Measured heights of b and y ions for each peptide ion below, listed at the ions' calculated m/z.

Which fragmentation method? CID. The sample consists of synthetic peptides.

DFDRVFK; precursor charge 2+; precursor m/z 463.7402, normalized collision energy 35
147.113	6	y1+
263.103	6	b2+
267.619	1	b4++
275.179	4	y4++
294.181	8	y2+
317.153	1	b5++
332.692	2	y5++
378.130	7	b3+
390.687	1	b6++
393.250	2	y3+
406.227	100	y6++
534.231	5	b4+
549.351	17	y4+
633.299	18	b5+
664.378	17	y5+
780.367	44	b6+
811.446	1	y6+

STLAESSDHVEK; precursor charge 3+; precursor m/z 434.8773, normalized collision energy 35
147.113	1	y1+
188.116	1	y3++
189.087	22	b2+
256.645	5	y4++
276.155	1	y2+
302.171	3	b3+
314.158	1	y5++
357.674	2	y6++
373.208	4	b4+
375.224	1	y3+
401.190	14	y7++
464.704	1	b9++
465.712	18	y8++
501.230	100	y9++
502.251	8	b5+
512.283	1	y4+
514.238	1	b10++
578.759	3	b11++
589.283	1	b6+
608.296	8	y11++
627.310	2	y5+
714.342	1	y6+
791.342	1	b8+
801.374	2	y7+
928.401	1	b9+
930.416	1	y8+
1001.453	1	y9+

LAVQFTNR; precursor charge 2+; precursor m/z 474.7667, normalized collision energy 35
175.119	2	y1+
185.128	31	b2+
269.143	1	y4++
284.197	21	b3+
289.162	9	y2+
333.172	5	y5++
382.706	100	y6++
390.210	30	y3+
412.255	19	b4+
418.225	6	y7++
537.278	90	y4+
559.324	13	b5+
660.372	4	b6+
665.337	92	y5+
764.405	59	y6+
774.414	2	b7+
835.442	10	y7+

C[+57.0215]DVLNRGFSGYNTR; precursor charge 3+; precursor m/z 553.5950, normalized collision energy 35
175.119	1	y1+
276.065	17	b2+
276.167	17	y2+
277.140	4	y4++
305.651	1	y5++
349.167	5	y6++
375.133	25	b3+
379.684	6	b6++
390.210	7	y3+
408.195	4	b7++
422.701	2	y7++
451.212	2	y8++
481.729	9	b8++
488.217	9	b4+
525.245	16	b9++
529.262	7	y9++
553.273	1	y4+
586.284	42	y10++
602.260	3	b5+
610.294	15	y5+
635.288	2	b11++
642.826	100	y11++
692.309	90	b12++
692.360	90	y12++
697.326	26	y6+
742.833	2	b13++
749.873	20	y13++
758.361	3	b6+
815.383	2	b7+
844.395	3	y7+
901.416	4	y8+
962.451	3	b8+
1049.483	1	b9+
1106.505	1	b10+

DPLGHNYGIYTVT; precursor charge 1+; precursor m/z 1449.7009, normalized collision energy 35
483.245	2	y4+
520.251	20	b5+
596.329	1	y5+
634.294	28	b6+
653.350	2	y6+
797.358	44	b7+
816.414	3	y7+
854.379	27	b8+
930.457	10	y8+
967.463	100	b9+
1067.516	15	y9+
1124.537	29	y10+
1130.526	51	b10+
1231.574	20	b11+
1237.621	7	y11+
1330.643	50	b12+
1334.674	57	y12+

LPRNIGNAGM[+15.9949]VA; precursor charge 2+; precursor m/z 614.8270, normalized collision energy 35
189.123	3	y2+
211.144	1	b2+
336.159	2	y3+
367.245	2	b3+
383.222	1	b7++
393.180	3	y4+
418.741	1	b8++
447.251	2	b9++
464.217	8	y5+
481.288	6	b4+
520.769	40	b10++
558.285	8	y11++
570.303	100	b11++
578.260	4	y6+
594.372	22	b5+
635.282	4	y7+
651.394	4	b6+
748.366	2	y8+
765.437	9	b7+
836.474	12	b8+
862.409	2	y9+
893.495	6	b9+
1018.510	1	y10+
1040.531	9	b10+
1115.563	1	y11+
1139.599	1	b11+

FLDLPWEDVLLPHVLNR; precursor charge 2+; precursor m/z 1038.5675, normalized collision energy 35
289.162	1	y2+
376.187	4	b3+
402.246	4	y3+
481.301	1	y8++
489.271	1	b4+
501.314	2	y4+
586.324	1	b5+
588.348	1	y10++
638.373	2	y5+
652.870	1	y11++
735.426	100	y6+
745.909	1	y12++
772.403	1	b6+
788.414	1	b13++
794.436	25	y13++
848.510	22	y7+
850.978	18	y14++
894.490	1	b15++
901.445	2	b7+
908.491	5	y15++
951.512	1	b16++
961.594	15	y8+
965.033	1	y16++
1016.472	4	b8+
1060.663	8	y9+
1115.541	7	b9+
1175.690	9	y10+
1228.625	16	b10+
1304.732	5	y11+
1341.709	17	b11+
1438.762	1	b12+
1490.811	3	y12+
1575.821	2	b13+
1587.864	20	y13+
1674.889	5	b14+
1700.948	1	y14+
1787.973	1	b15+
1815.975	1	y15+
1902.016	2	b16+
1929.059	1	y16+

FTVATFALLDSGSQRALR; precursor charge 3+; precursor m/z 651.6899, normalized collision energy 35
249.123	13	b2+
258.174	1	y4++
288.203	1	y2+
322.204	1	y5++
348.192	2	b3+
359.240	1	y3+
365.720	2	y6++
394.230	2	y7++
419.229	5	b4+
437.746	8	y8++
495.260	11	y9++
515.341	1	y4+
520.277	3	b5+
551.802	9	y10++
608.344	17	y11++
643.400	17	y5+
643.862	17	y12++
667.345	1	b6+
717.397	42	y13++
730.432	1	y6+
738.382	2	b7+
767.920	67	y14++
787.453	1	y7+
797.915	1	b15++
803.439	100	y15++
833.433	3	b16++
851.466	2	b8+
874.485	2	y8+
889.975	1	b17++
903.497	17	y17++
964.550	1	b9+
989.512	1	y9+
1079.577	1	b10+
1102.596	1	y10+
1166.609	1	b11+
1310.663	1	b13+

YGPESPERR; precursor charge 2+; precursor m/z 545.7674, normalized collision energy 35
175.119	49	y1+
221.092	4	b2+
279.161	6	y4++
318.145	6	b3+
322.677	100	y5++
331.220	93	y2+
387.199	5	y6++
435.725	90	y7++
447.187	34	b4+
458.712	2	b8++
460.263	3	y3+
464.236	62	y8++
534.219	9	b5+
557.315	14	y4+
631.272	2	b6+
644.347	68	y5+
760.315	71	b7+
773.390	4	y6+
870.443	4	y7+
916.416	58	b8+
927.464	1	y8+

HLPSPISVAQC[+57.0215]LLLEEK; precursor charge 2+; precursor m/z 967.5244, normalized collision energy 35
276.155	1	y2+
348.203	1	b3+
405.198	2	y3+
416.240	1	b8++
435.235	2	b4+
451.758	1	b9++
515.788	1	b10++
518.282	5	y4+
532.288	1	b5+
552.292	1	y9++
595.803	1	b11++
631.366	3	y5+
645.342	3	y11++
645.372	3	b6+
652.345	2	b12++
701.884	1	y12++
708.887	2	b13++
732.404	1	b7+
744.450	2	y6+
750.411	18	y13++
765.429	2	b14++
793.927	2	y14++
829.950	1	b15++
831.472	5	b8+
842.453	61	y15++
902.509	3	b9+
904.481	5	y7+
1030.568	2	b10+
1032.539	5	y8+
1103.577	14	y9+
1190.599	1	b11+
1202.645	4	y10+
1289.677	11	y11+
1303.683	3	b12+
1402.761	1	y12+
1416.767	7	b13+
1499.814	10	y13+
1529.851	5	b14+
1586.846	2	y14+
1658.893	6	b15+
1683.899	100	y15+
1787.936	2	b16+
1796.983	1	y16+

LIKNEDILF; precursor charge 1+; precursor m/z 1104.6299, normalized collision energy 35
355.270	2	b3+
392.254	1	y3+
469.313	8	b4+
598.356	9	b5+
636.324	1	y5+
713.383	77	b6+
750.367	1	y6+
826.467	65	b7+
878.462	26	y7+
939.551	100	b8+
991.546	1	y8+